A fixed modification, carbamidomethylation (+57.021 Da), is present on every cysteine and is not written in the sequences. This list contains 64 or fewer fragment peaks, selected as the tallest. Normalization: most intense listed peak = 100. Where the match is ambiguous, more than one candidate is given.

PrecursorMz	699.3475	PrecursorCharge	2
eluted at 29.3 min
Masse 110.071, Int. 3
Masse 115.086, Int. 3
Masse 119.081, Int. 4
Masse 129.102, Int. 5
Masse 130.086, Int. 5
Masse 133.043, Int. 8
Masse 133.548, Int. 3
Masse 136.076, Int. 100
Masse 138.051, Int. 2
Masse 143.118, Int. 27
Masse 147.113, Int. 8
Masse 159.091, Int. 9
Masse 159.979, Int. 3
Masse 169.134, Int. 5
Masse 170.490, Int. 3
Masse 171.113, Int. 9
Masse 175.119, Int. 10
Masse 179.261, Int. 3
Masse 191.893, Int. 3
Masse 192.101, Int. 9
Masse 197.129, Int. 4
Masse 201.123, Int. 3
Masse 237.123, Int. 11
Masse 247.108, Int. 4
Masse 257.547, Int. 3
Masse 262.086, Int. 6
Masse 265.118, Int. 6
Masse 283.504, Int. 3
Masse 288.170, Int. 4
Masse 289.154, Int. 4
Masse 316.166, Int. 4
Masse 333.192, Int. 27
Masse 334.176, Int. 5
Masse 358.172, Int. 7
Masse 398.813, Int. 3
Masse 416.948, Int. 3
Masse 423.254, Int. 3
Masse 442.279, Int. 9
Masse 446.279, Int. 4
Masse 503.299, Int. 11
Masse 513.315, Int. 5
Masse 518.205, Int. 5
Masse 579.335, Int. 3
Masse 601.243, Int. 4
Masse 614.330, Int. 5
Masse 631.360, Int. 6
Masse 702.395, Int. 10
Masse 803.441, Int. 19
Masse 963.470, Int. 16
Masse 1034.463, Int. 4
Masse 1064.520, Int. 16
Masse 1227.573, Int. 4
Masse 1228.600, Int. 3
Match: GLYTCTAQGIWK
Posterior probability: 99%
Calculated monoisotopic mass: 1396.6809 Da
Explained intensity: 74%
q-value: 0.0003
Stretches of unproven order: G1-L2
Peak identities: 136.08 = immonium Y, 143.12 = a2, 333.19 = y2, 803.44 = y7, 963.47 = y8, 1064.52 = y9, 237.12 = int. YT-28, 503.30 = y4, 702.40 = y6, 159.09 = immonium W, 171.11 = b2, 133.04 = immonium C(cam), 147.11 = y1, 358.17 = int. TAQG, 631.36 = y5, 265.12 = int. YT, 262.09 = int. TC, 334.18 = b3, 129.10 = y1-18, 130.09 = y1-17, 614.33 = y5-17, 316.17 = b3-18, 1227.57 = y10, 446.28 = y3, 247.11 = int. YT-18

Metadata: For digestion, trypsin was used. Measurements were performed with Q Exactive as the instrument.